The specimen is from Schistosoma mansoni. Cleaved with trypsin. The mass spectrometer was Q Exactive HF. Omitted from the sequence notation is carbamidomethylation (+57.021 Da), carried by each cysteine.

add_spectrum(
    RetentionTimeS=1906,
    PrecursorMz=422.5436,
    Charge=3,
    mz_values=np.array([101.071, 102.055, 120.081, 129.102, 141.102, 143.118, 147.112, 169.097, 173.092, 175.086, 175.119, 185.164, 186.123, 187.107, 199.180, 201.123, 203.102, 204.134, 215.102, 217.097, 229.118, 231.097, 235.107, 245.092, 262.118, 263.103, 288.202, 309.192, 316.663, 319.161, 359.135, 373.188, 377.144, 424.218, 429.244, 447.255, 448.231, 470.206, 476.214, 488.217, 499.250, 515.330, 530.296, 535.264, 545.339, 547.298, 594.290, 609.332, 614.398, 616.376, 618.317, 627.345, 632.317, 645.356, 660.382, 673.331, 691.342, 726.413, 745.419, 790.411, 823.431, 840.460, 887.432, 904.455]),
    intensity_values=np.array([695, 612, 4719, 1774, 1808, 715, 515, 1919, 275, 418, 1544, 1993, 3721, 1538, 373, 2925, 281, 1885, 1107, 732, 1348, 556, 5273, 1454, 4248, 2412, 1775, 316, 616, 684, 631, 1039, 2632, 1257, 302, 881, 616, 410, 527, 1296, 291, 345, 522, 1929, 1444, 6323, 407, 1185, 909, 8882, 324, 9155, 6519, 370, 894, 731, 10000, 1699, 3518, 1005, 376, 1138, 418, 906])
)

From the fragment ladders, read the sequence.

The neutral mass calculated from the precursor m/z 422.5436 and charge 3+ is 1264.609 Da.

y series, reading in from the C-terminus, initial value water plus a proton (19.018):
y1 147.112: +128.094 = K
y2 204.134: +57.022 = G
y3 319.161: +115.027 = D
y4 447.255: +128.094 = K
y5 594.290: +147.035 = M(+15.99)
y6 691.342: +97.052 = P
y7 790.411: +99.069 = V
y8 904.455: +114.044 = N
Last y ion to whole peptide (MH+): 361.16 = an unread stretch

Beginning at a proton (1.007), read the b ions from the N-terminus:
b2 215.102: +214.095 = a gap consistent with D + V
b4 476.214: +261.112 = a gap consistent with F + N

Across the two ladders, b 215.102 to the complement of y 904.455: 147.07 = F

What the steps support is [214.095]FNVPM[+15.9949]KDGK; they leave the rest open.

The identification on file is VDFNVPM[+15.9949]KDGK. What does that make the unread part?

VD accounts for the 214.095 gap (calc. 214.095).
Peptide mass: 1264.612 Da (calculated).

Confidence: near certain, 99%
Identified fragments:
120.081 → imm. F
129.102 → y1-H2O
147.112 → y1
186.123 → y2-H2O
187.107 → a2
204.134 → y2
215.102 → b2
319.161 → y3
373.188 → int(PM[+15.9949]K)
377.144 → int(DFN)
429.244 → y4-H2O
447.255 → y4
476.214 → b4
488.217 → int(PM[+15.9949]KD)
530.296 → y5-CH4SO
594.290 → y5
627.345 → y6-CH4SO
673.331 → y6-H2O
691.342 → y6
726.413 → y7-CH4SO
790.411 → y7
840.460 → y8-CH4SO
887.432 → y8-NH3
904.455 → y8